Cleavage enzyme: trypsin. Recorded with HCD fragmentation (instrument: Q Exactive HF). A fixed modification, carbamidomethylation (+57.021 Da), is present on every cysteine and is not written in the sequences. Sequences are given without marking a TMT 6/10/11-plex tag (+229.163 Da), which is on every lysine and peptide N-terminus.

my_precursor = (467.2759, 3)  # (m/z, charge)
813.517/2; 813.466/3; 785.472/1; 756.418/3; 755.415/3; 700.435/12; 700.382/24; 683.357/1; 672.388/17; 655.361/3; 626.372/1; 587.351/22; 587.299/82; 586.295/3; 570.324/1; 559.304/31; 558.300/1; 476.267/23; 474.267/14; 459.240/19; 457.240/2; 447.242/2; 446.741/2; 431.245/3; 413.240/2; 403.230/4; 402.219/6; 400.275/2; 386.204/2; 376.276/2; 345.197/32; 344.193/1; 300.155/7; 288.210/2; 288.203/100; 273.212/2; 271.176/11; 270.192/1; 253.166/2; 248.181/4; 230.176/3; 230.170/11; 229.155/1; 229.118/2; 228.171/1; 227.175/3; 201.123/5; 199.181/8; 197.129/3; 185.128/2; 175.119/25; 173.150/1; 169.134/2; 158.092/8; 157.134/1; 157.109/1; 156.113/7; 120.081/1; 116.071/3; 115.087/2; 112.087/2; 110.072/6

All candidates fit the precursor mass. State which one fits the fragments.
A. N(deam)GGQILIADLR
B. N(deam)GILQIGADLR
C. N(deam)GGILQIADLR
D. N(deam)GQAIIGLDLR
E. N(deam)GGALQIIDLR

A. Matched b and y ions per candidate: 13 for A, 6 for B, 9 for C, 5 for D and 6 for E.

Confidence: 99%
Ion assignments:
- 112.087: immonium R-NH3
- 157.109: y(1)-H2O
- 157.134: internal IA-CO
- 158.092: y(1)-NH3
- 175.119: y(1)
- 185.128: internal IA
- 199.181: internal IL-CO
- 201.123: internal DL-CO
- 227.175: internal IL
- 229.118: internal DL
- 230.170: cleaved tag
- 270.192: y(2)-H2O
- 271.176: y(2)-NH3
- 288.203: y(2)
- 300.155: internal IAD
- 345.197: b(1)
- 386.204: y(3)-NH3
- 402.219: b(2)
- 403.230: y(3)
- 413.240: internal LIAD
- 431.245: a(3)
- 457.240: y(4)-NH3
- 459.240: b(3)
- 474.267: y(4)
- 559.304: a(4)
- 570.324: y(5)-NH3
- 587.299: b(4)
- 587.351: y(5)
- 672.388: a(5)
- 683.357: b(5)-NH3
- 700.382: b(5)
- 700.435: y(6)
- 785.472: a(6)
- 813.466: b(6)
- 813.517: y(7)